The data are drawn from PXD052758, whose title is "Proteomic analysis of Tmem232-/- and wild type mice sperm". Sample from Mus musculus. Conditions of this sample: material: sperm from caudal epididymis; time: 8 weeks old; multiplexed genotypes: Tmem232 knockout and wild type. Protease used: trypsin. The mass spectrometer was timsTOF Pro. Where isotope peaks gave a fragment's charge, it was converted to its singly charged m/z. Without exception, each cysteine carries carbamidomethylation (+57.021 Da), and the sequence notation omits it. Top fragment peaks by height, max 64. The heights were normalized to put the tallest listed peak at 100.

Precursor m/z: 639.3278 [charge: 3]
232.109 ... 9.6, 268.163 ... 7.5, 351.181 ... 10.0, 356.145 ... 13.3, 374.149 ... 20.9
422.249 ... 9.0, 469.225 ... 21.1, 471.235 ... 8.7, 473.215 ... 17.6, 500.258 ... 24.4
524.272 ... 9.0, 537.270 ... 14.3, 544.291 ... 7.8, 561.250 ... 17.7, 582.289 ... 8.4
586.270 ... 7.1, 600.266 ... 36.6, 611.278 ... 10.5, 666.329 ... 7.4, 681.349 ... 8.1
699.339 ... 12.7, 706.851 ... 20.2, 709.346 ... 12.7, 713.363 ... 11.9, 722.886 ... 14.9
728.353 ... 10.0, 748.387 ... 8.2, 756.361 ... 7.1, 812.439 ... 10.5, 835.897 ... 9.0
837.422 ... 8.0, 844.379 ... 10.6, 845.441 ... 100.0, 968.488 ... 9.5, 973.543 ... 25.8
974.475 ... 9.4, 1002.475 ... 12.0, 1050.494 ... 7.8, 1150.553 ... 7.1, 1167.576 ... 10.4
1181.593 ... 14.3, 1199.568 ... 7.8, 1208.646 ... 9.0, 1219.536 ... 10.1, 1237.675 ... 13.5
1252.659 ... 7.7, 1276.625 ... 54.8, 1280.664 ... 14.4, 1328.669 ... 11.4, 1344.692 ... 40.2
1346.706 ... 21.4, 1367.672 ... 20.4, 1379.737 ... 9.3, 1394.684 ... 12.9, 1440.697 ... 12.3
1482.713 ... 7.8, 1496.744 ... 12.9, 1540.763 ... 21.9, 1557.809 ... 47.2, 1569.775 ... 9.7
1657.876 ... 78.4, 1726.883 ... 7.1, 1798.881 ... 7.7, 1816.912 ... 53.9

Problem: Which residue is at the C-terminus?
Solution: K = lysine.

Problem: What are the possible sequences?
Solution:
1. VCVNVHSFKPEELMVK (very high, 99%)

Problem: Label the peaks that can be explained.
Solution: 232.109 = a2+; 356.145 = internal PEE; 374.149 = internal CVN; 469.225 = internal PEEL; 471.235 = internal VHSF; 473.215 = b4+; 500.258 = internal HSFK; 600.266 = internal PEELM; 681.349 = a6+; 699.339 = internal PEELMV; 709.346 = b6+; 748.387 = y6+; 835.897 = b14++; 845.441 = y7+; 973.543 = y8+; 1344.692 = y11+; 1540.763 = y13-NH3+; 1557.809 = y13+; 1798.881 = y15-H2O+; 1816.912 = y15+

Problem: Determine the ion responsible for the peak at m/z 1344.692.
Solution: m/z 1344.692 is y11+: the last 11 residues (HSFKPEELMVK), charge 1+.

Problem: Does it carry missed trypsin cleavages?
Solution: Missed cleavages: none.